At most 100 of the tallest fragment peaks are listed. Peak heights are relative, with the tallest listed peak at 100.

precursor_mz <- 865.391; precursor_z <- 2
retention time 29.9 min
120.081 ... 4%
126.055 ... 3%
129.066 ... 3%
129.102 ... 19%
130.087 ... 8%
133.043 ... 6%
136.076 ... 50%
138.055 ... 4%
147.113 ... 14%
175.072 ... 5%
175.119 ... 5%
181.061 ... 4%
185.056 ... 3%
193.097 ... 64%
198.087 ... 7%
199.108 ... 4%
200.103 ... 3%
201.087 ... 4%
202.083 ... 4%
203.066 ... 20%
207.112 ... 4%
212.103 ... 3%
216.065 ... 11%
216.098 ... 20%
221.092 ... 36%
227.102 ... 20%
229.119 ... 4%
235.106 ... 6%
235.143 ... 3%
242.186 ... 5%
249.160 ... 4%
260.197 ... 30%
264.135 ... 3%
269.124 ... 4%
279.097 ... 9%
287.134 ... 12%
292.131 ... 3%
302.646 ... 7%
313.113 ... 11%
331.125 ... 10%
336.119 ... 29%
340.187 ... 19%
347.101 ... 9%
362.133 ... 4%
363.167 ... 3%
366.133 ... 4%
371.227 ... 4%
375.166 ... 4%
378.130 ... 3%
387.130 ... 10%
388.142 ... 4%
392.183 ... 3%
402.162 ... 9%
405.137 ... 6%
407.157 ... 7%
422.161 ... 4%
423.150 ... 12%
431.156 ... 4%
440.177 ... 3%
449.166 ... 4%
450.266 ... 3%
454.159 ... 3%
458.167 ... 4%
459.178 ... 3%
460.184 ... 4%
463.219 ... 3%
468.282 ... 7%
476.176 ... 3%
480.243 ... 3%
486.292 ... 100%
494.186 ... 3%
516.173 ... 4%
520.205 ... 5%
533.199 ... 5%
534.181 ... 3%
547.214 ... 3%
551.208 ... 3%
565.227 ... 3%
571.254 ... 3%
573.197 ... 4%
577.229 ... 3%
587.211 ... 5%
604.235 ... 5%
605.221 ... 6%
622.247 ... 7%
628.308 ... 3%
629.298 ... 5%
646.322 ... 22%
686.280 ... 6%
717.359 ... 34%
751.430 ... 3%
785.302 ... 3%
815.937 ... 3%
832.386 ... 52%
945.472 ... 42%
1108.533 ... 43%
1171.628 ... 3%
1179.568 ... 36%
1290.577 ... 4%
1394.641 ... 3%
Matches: {"GYDSQAYIDAC(+57.02)PELK": 0.99}
Modified residues: carbamidomethylation on C11
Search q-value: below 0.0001
Protein's organism: Echinococcus multilocularis
Explained peaks: 129.102 y1-18, 130.087 y1-17, 133.043 imm. C(cam), 136.076 imm. Y, 147.113 y1, 175.072 int. DS-28, 185.056 int. DS-18, 193.097 a2, 198.087 int. SQ-18, 199.108 int. PE-28, 200.103 int. QA, 203.066 int. DS, 207.112 int. AY-28, 216.098 int. SQ, 221.092 b2, 227.102 int. PE, 229.119 int. ID, 235.106 int. AY, 242.186 y2-18, 260.197 y2, 269.124 int. SQA-18, 279.097 int. YD, 287.134 int. SQA, 313.113 int. DSQ-18, 331.125 int. DSQ, 336.119 b3, 340.187 int. PEL, 347.101 int. DAC(+57.02), 363.167 int. QAY, 371.227 y3-18, 387.130 int. C(+57.02)PE, 392.183 int. YID, 402.162 int. DSQA, 405.137 b4-18, 423.150 b4, 458.167 int. AC(+57.02)PE, 460.184 int. IDAC(+57.02), 463.219 int. AYID, 468.282 y4-18, 486.292 y4, 494.186 int. YDSQ, 533.199 b5-18, 534.181 b5-17, 551.208 b5, 604.235 b6-18, 605.221 b6-17, 622.247 b6, 628.308 y5-18, 629.298 y5-17, 646.322 y5, 717.359 y6, 785.302 b7, 832.386 y7, 945.472 y8, 1108.533 y9, 1179.568 y10

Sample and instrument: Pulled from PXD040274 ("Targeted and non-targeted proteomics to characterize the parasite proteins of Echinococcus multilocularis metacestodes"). The sample was sourced from Echinococcus multilocularis. The study characterises the proteome of in vitro grown Echinococcus multilocularis metacestodes, comparing vesicle tissue, vesicle fluid and conditioned culture medium, plus vesicle fluid from infected mice, and uses targeted proteomics to follow uptake of HA-tagged antigen B subunits. Vesicle tissue lysed in 8 M urea, reduced, alkylated, short SDS-PAGE, lane cut into five slices, in-gel trypsin digestion; nanoLC C18 40-min gradient on Q Exactive, data-dependent top-10 label-free acquisition. Sample conditions: material: metacestode vesicle tissue; method: nanoLC C18, Q Exactive, data-dependent label-free. Proteolysis: trypsin. Dissociation method: HCD.